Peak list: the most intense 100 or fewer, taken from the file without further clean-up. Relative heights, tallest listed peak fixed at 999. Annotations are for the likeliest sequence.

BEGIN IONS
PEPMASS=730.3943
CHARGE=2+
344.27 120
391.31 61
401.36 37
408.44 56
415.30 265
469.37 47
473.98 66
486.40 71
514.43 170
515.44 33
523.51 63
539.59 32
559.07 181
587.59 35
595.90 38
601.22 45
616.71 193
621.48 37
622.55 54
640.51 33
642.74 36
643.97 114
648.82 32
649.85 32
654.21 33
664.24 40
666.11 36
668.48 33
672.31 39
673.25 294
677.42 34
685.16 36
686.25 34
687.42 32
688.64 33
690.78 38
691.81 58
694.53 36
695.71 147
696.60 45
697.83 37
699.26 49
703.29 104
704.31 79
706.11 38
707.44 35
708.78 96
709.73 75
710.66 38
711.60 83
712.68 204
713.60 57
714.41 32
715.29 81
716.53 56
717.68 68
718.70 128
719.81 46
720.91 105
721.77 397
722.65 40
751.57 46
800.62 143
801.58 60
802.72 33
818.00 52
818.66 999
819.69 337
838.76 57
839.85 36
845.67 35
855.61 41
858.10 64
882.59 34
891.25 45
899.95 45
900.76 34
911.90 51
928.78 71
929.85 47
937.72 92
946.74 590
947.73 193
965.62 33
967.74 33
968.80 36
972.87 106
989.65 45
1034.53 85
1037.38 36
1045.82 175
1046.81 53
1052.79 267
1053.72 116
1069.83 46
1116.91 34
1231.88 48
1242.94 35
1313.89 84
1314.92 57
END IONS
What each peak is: y3+ +W(kyn)AK (408.44) | y5+ +VD (622.55) | y7+ +PV (818.66) | y8+ +K (946.74) | y9+ +V (1045.82) | y10+ +A (1116.91) | y10++ (559.07) | y11+ +D (1231.88) | y11++ (616.71) | y12++ +L (673.25) | b3+ +DLD (344.27) | b4+ +A (415.30) | b5+ +V (514.43) | b8+ +KPV (838.76) | b9+ +V (937.72) | b10+ +D (1052.79) | b11+ +W(kyn) (1242.94) | b12+ +A (1313.89) | y7-H2O+ (800.62) | y8-H2O+ (928.78) | a5+ (486.40) | a7+ (711.60) | precursor-H2O++ (721.77) | b5+ M+1 (515.44) | y7+ M+1 (819.69) | b8+ M+1 (839.85) | y8-H2O+ M+1 (929.85) | y8+ M+1 (947.73) | y9+ M+1 (1046.81) | b10+ M+1 (1053.72) | b12+ M+1 (1314.92)
Hits:
#1 DLDAVKPVVDW(kyn)AK [90%]
Formula: C66H106N16O21
Calculated mass: 1458.7718 Da
Precursor mass error: +1.5 ppm
Share of listed intensity explained: 59%
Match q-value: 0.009
Residues the ladder does not order: P7-V8

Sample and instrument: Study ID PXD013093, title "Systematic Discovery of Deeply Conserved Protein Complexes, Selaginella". The sample was taken from Selaginella moellendorffii. Conditions of this sample: run type: fraction series; material: green tissue; extract: native protein extract, size exclusion chromatography; fraction: SEC fraction 26. The sample was digested using trypsin. Instrument of acquisition: Orbitrap Fusion Lumos. Low-resolution MS/MS; allow 0.5 m/z on fragment masses.